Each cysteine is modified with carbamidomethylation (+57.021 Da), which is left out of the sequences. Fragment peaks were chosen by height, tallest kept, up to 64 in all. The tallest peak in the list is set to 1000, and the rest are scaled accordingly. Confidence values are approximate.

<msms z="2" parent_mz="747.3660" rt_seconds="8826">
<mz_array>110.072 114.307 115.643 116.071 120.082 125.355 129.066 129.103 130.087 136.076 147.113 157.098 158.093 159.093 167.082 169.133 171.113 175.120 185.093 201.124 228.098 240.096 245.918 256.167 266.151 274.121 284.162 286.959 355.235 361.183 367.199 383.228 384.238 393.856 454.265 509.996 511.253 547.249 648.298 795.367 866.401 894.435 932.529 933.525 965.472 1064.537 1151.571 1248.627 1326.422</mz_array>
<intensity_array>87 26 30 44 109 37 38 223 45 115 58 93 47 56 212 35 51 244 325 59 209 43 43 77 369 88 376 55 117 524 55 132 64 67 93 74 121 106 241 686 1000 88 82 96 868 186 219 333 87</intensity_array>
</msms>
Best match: (carb)-TTPSVVAFTADGER
Assignment confidence: almost certain
Chemical formula: C63H100N18O24
Error: +1.1 ppm
Cleavages seen: 10 of 13
Organism: Homo sapiens
Precursor neutral mass: 1492.717 Da
Residues the ladder does not order: T1-T2, A10-D11, G12-E13
Peak identities: y8 at 866.401, y9 at 965.472, y7 at 795.367, y3 at 361.183, internal PSV at 284.162, internal PSV-H2O at 266.151, y12 at 1248.627, internal PS at 185.093, y1 at 175.120, y6 at 648.298, y11 at 1151.571, internal PS-H2O at 167.082, b2-H2O at 228.098, y10 at 1064.537, internal PSVV at 383.228, b5-H2O at 511.253, F immonium at 120.082, y5 at 547.249, internal PS-CO at 157.098, internal PSVVA at 454.265, internal VA at 171.113, y1-NH3 at 158.093

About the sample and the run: The sample was prepared from Homo sapiens. Proteolysis was carried out with trypsin. Which fragmentation method? HCD.